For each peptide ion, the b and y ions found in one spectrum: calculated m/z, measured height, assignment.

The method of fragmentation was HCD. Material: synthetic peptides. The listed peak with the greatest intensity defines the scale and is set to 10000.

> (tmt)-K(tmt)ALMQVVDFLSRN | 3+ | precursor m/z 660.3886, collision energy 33
	329.736;1473 b2 2+
	376.194;842 y3
	386.278;5156 b3 2+
	451.799;3264 b4 2+
	489.278;737 y4
	515.828;8423 b5 2+
	565.362;6738 b6 2+
	614.896;2421 b7 2+
	636.346;5366 y5
	672.410;10000 b8 2+
	745.944;2106 b9 2+
	751.373;2316 y6
	802.486;526 b10 2+
	850.442;3157 y7
	949.510;1685 y8
	1077.569;1158 y9
	1208.609;842 y10

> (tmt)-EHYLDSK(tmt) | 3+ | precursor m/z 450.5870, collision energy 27
	330.171;9902 b3 2+
	376.276;2000 y1
	386.713;2400 b4 2+
	444.227;4399 b5 2+
	463.308;10000 y2
	487.743;800 b6 2+
	578.335;9102 y3
	691.419;4099 y4

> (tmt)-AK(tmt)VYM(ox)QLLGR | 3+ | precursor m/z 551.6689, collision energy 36
	175.119;10000 y1
	232.140;1786 y2
	301.207;2142 b1
	329.736;5713 b2 2+
	345.224;1786 y3
	379.270;8931 b3 2+
	458.309;2142 y4
	460.802;9287 b4 2+
	534.320;4644 b5 2+
	586.367;3215 y5
	598.349;8213 b6 2+
	654.891;4644 b7 2+
	676.900;714 y9 2+
	711.433;1428 b8 2+
	733.403;1071 y6
	739.944;1428 b9 2+
	757.534;357 b3
	896.466;1071 y7
	920.597;714 b4
	995.534;714 y8

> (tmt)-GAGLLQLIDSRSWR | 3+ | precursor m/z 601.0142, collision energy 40
	175.119;2659 y1
	287.192;425 b1
	302.669;213 y4 2+
	346.185;10000 y5 2+
	358.229;638 b2
	361.198;532 y2
	403.699;319 y6 2+
	415.250;2554 b3
	448.230;1383 y3
	460.241;106 y7 2+
	516.783;319 y8 2+
	528.334;7979 b4
	580.812;213 y9 2+
	637.354;319 y10 2+
	641.418;3831 b5
	677.406;425 b11 2+
	691.363;1170 y5
	720.922;213 b12 2+
	722.407;213 y12 2+
	757.926;106 y13 2+
	769.477;2979 b6
	806.390;425 y6
	813.962;532 b13 2+
	882.561;638 b7
	919.474;213 y7
	995.645;106 b8
	1032.558;213 y8
	1110.672;638 b9

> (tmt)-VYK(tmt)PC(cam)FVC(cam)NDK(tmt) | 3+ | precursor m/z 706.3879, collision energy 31
	329.239;4900 b1
	376.276;10000 y1
	383.192;600 y4 2+
	425.284;8198 b3 2+
	473.810;500 b4 2+
	491.303;1801 y2
	492.302;1801 b2
	553.825;3201 b5 2+
	605.346;2800 y3
	627.359;5898 b6 2+
	634.802;600 y8 2+
	676.894;5801 b7 2+
	756.909;1300 b8 2+
	765.376;6802 y4
	813.431;2500 y9 2+
	813.930;2100 b9 2+
	849.560;1801 b3
	864.445;2900 y5
	871.444;8398 b10 2+
	894.963;7002 y10 2+
	1011.513;1400 y6
	1171.544;800 y7
	1253.712;1000 b6
	1268.596;7202 y8

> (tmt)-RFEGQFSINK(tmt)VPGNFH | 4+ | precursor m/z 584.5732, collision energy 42
	156.077;10000 y1
	193.639;400 b1 2+
	286.135;100 y5 2+
	303.145;1000 y2
	331.695;700 b3 2+
	360.206;400 b4 2+
	386.271;500 b1
	417.188;300 y3
	424.235;1600 b5 2+
	474.210;200 y4
	497.769;1000 b6 2+
	541.285;2100 b7 2+
	555.987;3201 b10 3+
	571.262;700 y5
	589.010;900 b11 3+
	597.827;500 b8 2+
	640.368;200 b13 3+
	654.849;1300 b9 2+
	662.382;400 b3
	678.383;100 b14 3+
	719.404;400 b4
	833.477;700 b10 2+
	847.462;500 b5
	883.012;200 b11 2+
	994.531;100 b6
	1081.563;300 b7
	1308.690;300 b9

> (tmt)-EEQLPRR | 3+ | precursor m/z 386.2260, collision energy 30
	166.114;600 y2 2+
	175.119;10000 y1
	331.220;1000 y2
	335.211;2900 y5 2+
	359.213;2500 b1
	399.733;2800 y6 2+
	428.273;1801 y3
	488.255;5200 b2
	491.780;1200 b6 2+
	616.314;5498 b3
	729.398;1200 b4

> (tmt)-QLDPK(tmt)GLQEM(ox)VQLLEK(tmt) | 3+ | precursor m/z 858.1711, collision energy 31
	358.229;400 b1
	376.276;700 y1
	471.313;200 b2
	505.318;400 y2
	520.829;200 b5 2+
	586.340;2900 b3
	605.882;300 b7 2+
	618.402;500 y3
	669.911;300 b8 2+
	731.486;400 y4
	734.432;400 b9 2+
	807.950;400 b10 2+
	857.484;10000 b11 2+
	859.545;400 y5
	921.513;400 b12 2+
	958.613;200 y6
	978.055;300 b13 2+
	994.087;2400 y13 2+
	1034.597;100 b14 2+
	1051.600;100 y14 2+
	1099.119;200 b15 2+
	1105.649;100 y7
	1108.142;200 y15 2+
	1234.691;100 y8

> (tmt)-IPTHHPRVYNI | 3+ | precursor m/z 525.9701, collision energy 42
	132.102;900 y1
	246.145;300 y2
	339.710;300 b4 2+
	343.254;10000 b1
	408.240;400 b5 2+
	409.208;200 y3
	440.307;700 b2
	449.748;200 y7 2+
	534.817;600 b7 2+
	541.355;4700 b3
	664.378;400 y5
	665.883;300 b9 2+
	678.414;3501 b4
	722.904;200 b10 2+
	761.430;7402 y6
	815.473;300 b5
	898.489;1000 y7